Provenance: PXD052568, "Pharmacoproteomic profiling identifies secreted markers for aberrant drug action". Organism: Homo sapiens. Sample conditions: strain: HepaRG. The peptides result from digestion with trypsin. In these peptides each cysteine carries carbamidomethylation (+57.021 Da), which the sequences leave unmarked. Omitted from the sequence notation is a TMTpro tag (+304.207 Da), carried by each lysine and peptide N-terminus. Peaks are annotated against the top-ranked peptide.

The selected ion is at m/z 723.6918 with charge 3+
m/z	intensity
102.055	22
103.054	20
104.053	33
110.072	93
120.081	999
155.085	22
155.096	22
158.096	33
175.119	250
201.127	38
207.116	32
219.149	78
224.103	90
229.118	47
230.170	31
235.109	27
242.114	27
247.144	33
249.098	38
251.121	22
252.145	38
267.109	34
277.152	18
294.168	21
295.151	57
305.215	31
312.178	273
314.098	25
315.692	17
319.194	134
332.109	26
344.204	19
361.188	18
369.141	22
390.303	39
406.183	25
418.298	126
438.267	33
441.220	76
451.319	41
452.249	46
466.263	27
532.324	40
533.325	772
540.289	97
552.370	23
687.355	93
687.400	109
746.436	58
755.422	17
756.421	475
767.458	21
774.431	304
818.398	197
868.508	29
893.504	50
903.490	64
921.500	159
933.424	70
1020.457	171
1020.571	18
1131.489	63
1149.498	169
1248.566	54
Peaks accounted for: immonium E = 102.055 | immonium M = 104.053 | immonium H = 110.072 | immonium F = 120.081 | y1 = 175.119 | FV-CO internal = 219.149 | PGS-H2O internal = 224.103 | VE internal = 229.118 | SF internal = 235.109 | PGS internal = 242.114 | FV internal = 247.144 | EH-H2O internal = 249.098 | EH internal = 267.109 | y2-H2O = 294.168 | y2-NH3 = 295.151 | cleaved tag = 305.215 | y2 = 312.178 | ESD-H2O internal = 314.098 | ESD internal = 332.109 | a1 = 390.303 | b1 = 418.298 | y3 = 441.220 | b2 = 533.325 | y4 = 540.289 | y5 = 687.355 | b4 = 687.400 | a5 = 746.436 | b5-H2O = 756.421 | b5 = 774.431 | y6 = 818.398 | a6 = 893.504 | b6-H2O = 903.490 | b6 = 921.500 | y7 = 933.424 | y8 = 1020.457 | b7 = 1020.571 | y9-H2O = 1131.489 | y9 = 1149.498 | y10 = 1248.566
Proposed peptide: LDPGSFVESDMFVEHR, 99%
Formula: C90[13C]7H146N22[15N]2O30S
Error: +0.1 ppm
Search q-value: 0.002
From protein: Propionyl-CoA carboxylase beta chain, mitochondrial (PCCB, P05166)
Position in protein: 74-89